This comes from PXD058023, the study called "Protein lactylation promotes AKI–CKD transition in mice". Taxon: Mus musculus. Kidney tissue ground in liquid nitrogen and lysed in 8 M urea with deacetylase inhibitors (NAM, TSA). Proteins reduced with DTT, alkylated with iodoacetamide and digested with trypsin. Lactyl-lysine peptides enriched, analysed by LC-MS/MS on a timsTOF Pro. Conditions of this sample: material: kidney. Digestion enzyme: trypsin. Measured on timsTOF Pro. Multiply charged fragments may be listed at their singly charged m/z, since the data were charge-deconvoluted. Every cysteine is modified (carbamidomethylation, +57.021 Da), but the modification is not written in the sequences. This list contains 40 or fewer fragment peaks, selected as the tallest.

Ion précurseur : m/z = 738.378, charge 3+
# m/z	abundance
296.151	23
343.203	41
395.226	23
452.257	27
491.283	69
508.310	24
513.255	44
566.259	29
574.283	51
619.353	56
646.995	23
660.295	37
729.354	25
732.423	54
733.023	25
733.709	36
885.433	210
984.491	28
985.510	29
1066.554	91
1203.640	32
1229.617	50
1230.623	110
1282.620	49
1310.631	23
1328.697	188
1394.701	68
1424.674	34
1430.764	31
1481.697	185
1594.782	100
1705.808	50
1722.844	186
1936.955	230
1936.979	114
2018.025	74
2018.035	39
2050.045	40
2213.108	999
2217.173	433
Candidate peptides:
  YIK(hib)QLGGGYYVFPGASHNR: less likely
Fragment ions: 513.255 (y4), 885.433 (y8), 984.491 (y9), 574.283 (y10++), 1310.631 (y11), 1424.674 (y13), 1481.697 (y14), 1594.782 (y15), 1722.844 (y16), 1936.955 (y17), 2050.045 (y18), 491.283 (b3), 619.353 (b4), 732.423 (b5), 395.226 (b6++), 452.257 (b8++), 1066.554 (b9), 1229.617 (b10), 1328.697 (b11), 1705.808 (y16-NH3), 2213.108 (p)